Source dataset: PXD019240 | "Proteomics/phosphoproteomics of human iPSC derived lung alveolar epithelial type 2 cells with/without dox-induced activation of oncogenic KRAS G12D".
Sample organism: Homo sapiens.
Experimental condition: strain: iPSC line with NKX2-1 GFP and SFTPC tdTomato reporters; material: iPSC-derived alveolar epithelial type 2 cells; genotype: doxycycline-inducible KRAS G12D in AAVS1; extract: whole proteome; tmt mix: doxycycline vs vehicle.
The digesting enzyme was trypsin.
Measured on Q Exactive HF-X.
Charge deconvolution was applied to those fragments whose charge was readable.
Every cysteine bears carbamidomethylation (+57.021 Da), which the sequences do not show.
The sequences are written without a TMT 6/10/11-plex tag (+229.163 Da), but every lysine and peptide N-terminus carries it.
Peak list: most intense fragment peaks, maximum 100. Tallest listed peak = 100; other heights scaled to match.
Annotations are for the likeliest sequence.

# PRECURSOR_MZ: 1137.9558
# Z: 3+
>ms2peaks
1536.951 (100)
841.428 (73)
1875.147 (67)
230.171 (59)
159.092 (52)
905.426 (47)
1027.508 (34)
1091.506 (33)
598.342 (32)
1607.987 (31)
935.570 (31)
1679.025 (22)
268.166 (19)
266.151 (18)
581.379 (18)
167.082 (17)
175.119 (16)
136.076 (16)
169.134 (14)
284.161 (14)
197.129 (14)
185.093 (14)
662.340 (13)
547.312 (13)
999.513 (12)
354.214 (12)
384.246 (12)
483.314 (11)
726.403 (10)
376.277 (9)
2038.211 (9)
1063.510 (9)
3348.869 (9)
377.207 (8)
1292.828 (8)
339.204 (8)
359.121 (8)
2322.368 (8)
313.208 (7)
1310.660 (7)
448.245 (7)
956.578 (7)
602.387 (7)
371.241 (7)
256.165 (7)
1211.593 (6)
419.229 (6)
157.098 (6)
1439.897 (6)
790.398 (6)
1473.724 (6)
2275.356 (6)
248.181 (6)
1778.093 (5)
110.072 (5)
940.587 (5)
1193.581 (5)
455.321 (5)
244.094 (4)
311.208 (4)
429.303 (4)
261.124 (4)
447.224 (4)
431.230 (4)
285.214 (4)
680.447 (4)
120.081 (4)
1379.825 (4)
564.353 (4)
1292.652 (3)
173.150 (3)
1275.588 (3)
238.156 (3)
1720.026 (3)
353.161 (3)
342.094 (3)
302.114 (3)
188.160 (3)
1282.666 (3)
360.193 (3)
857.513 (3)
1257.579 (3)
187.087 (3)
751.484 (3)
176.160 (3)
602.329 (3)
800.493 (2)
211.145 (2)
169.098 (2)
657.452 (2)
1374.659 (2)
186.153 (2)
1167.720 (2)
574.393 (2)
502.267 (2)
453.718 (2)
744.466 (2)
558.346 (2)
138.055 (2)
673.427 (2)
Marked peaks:
immonium F	120.081
immonium Y	136.076
internal PS-28	157.098
immonium W	159.092
internal PS-18	167.082
internal AP	169.098
internal PV-28	169.134
y(1)	175.119
internal PS	185.093
internal PV	197.129
internal PL	211.145
intact tag	230.171
internal DQ	244.094
internal YP	261.124
internal PSV-18	266.151
internal PVA	268.166
internal PSV	284.161
internal DW	302.114
internal PVAA	339.204
y(3)-17	354.214
internal DQD	359.121
internal VYP	360.193
y(3)	371.241
b(1)	377.207
b(2)-64	384.246
internal YPVA	431.230
internal PSVY	447.224
b(2)	448.245
internal KP	455.321
b(3)-64	483.314
b(3)	547.312
y(5)-17	564.353
y(5)	581.379
b(4)-64	598.342
internal PFK	602.387
b(4)	662.340
internal APFK	673.427
y(6)	680.447
b(5)-64	726.403
y(7)	751.484
b(5)	790.398
b(6)-64	841.428
internal PFKPSA	857.513
b(6)	905.426
y(9)	935.570
b(7)-64	1027.508
a(7)	1063.510
b(7)	1091.506
b(9)-64	1211.593
b(9)-18	1257.579
b(9)	1275.588
y(10)	1292.828
b(10)-64	1310.660
b(10)	1374.659
y(11)	1439.897
b(11)-64	1473.724
y(12)	1536.951
y(13)	1607.987
y(14)	1679.025
y(15)	1778.093
y(16)	1875.147
y(17)	2038.211
Suggested sequence: M[+15.9949]AVDQDWPSVYPVAAPFKPSAVPLPVR (confidence 0.99)
PTMs: oxidation on M1
Theoretical neutral mass: 3410.8467 Da
Mass error: -0.3 ppm
Cleavages seen: 22 of 26
Protein match: Small ribosomal subunit protein mS35 (MRPS35, P82673)
Protein positions: 60-86
Protein's organism: Homo sapiens
Observed mass: 3410.846 Da
Residues whose order the peaks leave open: P8-S9, P19-S20, P23-L24, P25-V26